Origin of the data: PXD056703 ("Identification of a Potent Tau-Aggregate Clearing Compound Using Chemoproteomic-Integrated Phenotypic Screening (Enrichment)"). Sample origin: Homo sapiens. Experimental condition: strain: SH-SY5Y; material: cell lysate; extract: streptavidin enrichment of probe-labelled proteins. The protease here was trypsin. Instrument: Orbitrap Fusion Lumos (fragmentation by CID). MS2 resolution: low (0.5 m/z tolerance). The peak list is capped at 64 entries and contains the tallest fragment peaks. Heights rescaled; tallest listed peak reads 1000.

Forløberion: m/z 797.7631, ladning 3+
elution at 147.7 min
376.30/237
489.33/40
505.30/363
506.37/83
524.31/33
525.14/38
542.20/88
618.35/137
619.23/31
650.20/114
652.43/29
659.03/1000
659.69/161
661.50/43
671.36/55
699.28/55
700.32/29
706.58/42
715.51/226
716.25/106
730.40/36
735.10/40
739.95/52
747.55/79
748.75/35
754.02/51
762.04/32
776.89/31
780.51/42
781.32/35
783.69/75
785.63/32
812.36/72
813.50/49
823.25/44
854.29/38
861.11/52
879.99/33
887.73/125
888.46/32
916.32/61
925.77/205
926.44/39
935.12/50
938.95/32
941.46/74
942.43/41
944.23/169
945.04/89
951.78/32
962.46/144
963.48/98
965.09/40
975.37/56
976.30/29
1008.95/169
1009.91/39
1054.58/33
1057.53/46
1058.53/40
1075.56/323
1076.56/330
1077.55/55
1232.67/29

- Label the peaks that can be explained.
  376.30  y1
505.30  y2
506.37  y2 13C
524.31  b5-H2O
542.20  b5
618.35  y3
619.23  y3 13C
659.03  y9++
671.36  b6
715.51  y10++
730.40  y4-NH3
747.55  y4
748.75  y4 13C
861.11  y12++
887.73  b15++
925.77  y13++
944.23  b16++
962.46  b8
963.48  b8 13C
1008.95  b17++
1057.53  b9-H2O
1075.56  b9

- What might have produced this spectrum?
  SELLVEQYLPLTEEELEK(+229.16), 99%

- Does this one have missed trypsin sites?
  Count: 0.